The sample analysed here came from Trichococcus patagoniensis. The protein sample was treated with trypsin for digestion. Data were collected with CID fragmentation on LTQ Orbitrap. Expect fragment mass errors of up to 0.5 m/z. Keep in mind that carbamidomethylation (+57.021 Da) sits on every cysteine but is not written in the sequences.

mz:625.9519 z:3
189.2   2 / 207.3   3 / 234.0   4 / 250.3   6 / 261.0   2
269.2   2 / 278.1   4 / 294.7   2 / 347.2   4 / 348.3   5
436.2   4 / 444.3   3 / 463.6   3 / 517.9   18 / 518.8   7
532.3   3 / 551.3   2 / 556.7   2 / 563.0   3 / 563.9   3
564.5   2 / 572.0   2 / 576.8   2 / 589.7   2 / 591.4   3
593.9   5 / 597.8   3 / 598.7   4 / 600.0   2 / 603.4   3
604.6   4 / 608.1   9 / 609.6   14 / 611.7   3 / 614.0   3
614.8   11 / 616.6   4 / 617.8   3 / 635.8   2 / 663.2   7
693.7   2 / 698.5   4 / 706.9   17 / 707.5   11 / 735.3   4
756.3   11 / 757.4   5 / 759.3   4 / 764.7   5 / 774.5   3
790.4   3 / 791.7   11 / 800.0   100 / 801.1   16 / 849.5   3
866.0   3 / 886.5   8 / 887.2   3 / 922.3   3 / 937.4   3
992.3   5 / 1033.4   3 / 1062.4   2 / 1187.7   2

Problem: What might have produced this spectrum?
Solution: NYSVSAEDRM(ox)EDKTSK (0.99)

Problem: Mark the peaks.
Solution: 234.0: y2+ | 278.1: b2+ | 551.3: b5+ | 706.9: y12++ | 707.5: b12++ or y6+ | 756.3: y13++ | 800.0: y14++

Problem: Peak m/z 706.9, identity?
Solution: You are looking at y12++ at m/z 706.9, which corresponds to the last 12 residues (SAEDRMEDKTSK), charge 2+.

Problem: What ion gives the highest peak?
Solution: Peak m/z 800.0 -> y14++: the last 14 residues (SVSAEDRMEDKTSK), charge 2+.

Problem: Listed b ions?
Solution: b2 and b5.

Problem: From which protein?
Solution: DeoR family transcriptional regulator (C8U37_1323, A0A2T5I8A5), residues 59 to 74.